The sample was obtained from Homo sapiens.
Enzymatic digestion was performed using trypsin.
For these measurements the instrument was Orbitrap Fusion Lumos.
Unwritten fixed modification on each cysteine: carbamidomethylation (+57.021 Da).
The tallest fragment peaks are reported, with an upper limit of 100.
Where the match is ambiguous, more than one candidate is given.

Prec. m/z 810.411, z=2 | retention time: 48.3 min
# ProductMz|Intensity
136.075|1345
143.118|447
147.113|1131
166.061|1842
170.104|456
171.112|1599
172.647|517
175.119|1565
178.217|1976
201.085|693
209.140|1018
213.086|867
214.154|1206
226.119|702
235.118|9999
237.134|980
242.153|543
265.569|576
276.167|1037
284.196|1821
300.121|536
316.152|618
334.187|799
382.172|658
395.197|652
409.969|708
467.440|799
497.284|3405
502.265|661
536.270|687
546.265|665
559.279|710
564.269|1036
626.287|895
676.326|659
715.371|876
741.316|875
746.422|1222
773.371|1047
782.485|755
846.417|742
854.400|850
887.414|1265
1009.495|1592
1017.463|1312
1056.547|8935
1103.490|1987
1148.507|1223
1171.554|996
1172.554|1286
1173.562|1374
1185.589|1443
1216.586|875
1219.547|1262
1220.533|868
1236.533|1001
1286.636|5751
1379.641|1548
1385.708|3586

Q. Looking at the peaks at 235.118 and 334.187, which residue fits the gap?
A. That is a gap of 99.069, so it matches valine (V) (residue mass 99.068).

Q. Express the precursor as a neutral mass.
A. 1618.807 Da. Working: subtract the proton mass 1.00728 from the m/z, then multiply by 2.

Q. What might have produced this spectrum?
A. PHVTEPLMGGVPETR (confidence 0.99)

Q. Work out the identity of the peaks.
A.
175.119 y1
209.140 internal HV-CO
235.118 b2
237.134 internal HV
276.167 y2
334.187 b3
502.265 y4
546.265 b5-H2O
715.371 y7
846.417 y8
1056.547 y10
1185.589 y11
1286.636 y12
1385.708 y13